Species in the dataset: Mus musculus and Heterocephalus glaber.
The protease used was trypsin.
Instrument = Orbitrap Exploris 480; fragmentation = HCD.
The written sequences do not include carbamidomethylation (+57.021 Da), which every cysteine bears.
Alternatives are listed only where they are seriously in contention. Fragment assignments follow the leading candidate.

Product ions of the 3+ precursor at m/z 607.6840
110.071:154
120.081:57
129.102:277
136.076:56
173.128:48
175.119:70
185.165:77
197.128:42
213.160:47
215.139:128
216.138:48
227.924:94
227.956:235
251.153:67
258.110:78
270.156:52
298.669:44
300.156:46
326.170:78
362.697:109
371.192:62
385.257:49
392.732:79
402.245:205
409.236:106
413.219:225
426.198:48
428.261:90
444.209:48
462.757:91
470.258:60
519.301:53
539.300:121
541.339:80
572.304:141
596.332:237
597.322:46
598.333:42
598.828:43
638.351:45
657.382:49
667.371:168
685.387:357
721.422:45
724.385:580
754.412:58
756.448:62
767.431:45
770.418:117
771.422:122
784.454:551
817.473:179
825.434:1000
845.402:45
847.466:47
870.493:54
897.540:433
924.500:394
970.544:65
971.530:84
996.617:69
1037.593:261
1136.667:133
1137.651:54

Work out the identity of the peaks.
110.071 H immonium, 175.119 y1+, 185.165 int IV-CO, 213.160 int IV, 216.138 b2+, 258.110 int AGE, 270.156 y5++, 298.669 y6++, 300.156 int GEI, 362.697 y8++, 371.192 int AGEI, 392.732 b8++, 402.245 y4+, 413.219 y9++, 462.757 y10++, 519.301 y11++, 539.300 y5+, 572.304 b6+, 596.332 y6+, 667.371 y7+, 685.387 b7+, 724.385 y8+, 767.431 b8-NH3+, 784.454 b8+, 825.434 y9+, 897.540 b9+, 924.500 y10+, 996.617 b10+, 1037.593 y11+, 1136.667 y12+, 1137.651 b12-NH3+

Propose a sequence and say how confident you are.
KSVAGEIVLVTGAGHGIGR
Posterior probability: 99%

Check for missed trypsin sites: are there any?
Number missed: 1, directly after K1.

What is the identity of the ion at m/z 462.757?
That peak, m/z 462.757, is y10++: the last 10 residues (VTGAGHGIGR), charge 2+.

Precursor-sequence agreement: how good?
Computed m/z 607.6829, giving +1.8 ppm error.